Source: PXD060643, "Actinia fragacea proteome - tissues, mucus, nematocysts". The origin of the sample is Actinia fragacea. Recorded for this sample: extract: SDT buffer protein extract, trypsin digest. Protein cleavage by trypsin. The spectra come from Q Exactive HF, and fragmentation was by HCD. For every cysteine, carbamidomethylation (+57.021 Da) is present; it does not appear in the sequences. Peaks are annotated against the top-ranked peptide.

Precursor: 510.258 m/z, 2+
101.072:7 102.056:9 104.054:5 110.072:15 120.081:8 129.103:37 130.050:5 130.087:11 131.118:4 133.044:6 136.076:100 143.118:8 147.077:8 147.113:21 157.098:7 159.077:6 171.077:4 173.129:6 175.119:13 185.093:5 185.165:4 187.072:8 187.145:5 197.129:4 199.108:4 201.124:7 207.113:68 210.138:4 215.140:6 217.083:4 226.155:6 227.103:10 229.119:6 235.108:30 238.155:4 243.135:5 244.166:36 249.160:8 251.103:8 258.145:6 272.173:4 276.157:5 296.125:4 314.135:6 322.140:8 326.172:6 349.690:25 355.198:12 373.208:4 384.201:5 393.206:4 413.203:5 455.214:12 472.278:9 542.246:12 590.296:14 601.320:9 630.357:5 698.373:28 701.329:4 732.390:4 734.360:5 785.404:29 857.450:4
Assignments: 147.113 = y_1, 244.166 = y_2, 373.208 = y_3, 472.278 = y_4, 601.320 = y_5, 698.373 = y_6, 349.690 = y_6^2, 785.404 = y_7, 393.206 = y_7^2, 235.108 = b_2, 322.140 = b_3, 129.103 = y_1-18, 130.087 = y_1-17, 226.155 = y_2-18, 355.198 = y_3-18, 384.201 = y_7-18^2, 207.113 = a_2, 157.098 = int. SP-28, 185.093 = int. SP, 199.108 = int. PE-28, 201.124 = int. EV-28, 227.103 = int. PE, 229.119 = int. EV, 251.103 = int. YS, 296.125 = int. SPE-18, 314.135 = int. SPE, 326.172 = int. PEV, 413.203 = int. SPEV, 455.214 = int. PEVE, 102.056 = imm E, 136.076 = imm Y
Sequence: AYSPEVEPK (99%)
Calculated monoisotopic mass: 1018.4971 Da
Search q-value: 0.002
Observed mass: 1018.501 Da